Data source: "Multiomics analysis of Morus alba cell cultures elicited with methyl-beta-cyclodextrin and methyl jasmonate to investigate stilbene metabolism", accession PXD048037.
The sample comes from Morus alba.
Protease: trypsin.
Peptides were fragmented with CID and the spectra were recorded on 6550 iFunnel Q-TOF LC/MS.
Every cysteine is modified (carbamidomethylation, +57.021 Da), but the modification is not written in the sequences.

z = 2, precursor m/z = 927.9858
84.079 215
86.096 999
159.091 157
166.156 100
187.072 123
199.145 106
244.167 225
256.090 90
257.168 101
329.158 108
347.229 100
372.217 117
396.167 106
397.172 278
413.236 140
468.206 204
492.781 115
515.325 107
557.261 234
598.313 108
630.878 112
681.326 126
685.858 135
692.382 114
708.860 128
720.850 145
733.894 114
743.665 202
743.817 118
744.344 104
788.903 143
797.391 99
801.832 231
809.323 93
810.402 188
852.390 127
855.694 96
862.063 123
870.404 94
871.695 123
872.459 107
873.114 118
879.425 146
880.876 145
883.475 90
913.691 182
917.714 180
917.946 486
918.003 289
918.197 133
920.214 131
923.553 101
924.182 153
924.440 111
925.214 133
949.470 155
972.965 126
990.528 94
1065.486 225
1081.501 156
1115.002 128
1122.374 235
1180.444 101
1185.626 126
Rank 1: [Formyl]-LGESAAIEALKEWGQPK
Conf.: 0.20
Other possibilities: [Formyl]-LGESAAIEAIKEWGQPK - 0.20
The sequence fits with Ile and with Leu.
Precursor neutral mass: 1853.957 Da
Fragment matches (top candidate): [(86.096, "L/I immonium"), (397.172, "b4-H2O"), (557.261, "b6"), (244.167, "y2"), (468.206, "b5-H2O"), (159.091, "W immonium"), (1185.626, "y10"), (372.217, "y3"), (872.459, "y7"), (797.391, "b15-H2O 2+"), (870.404, "b9")]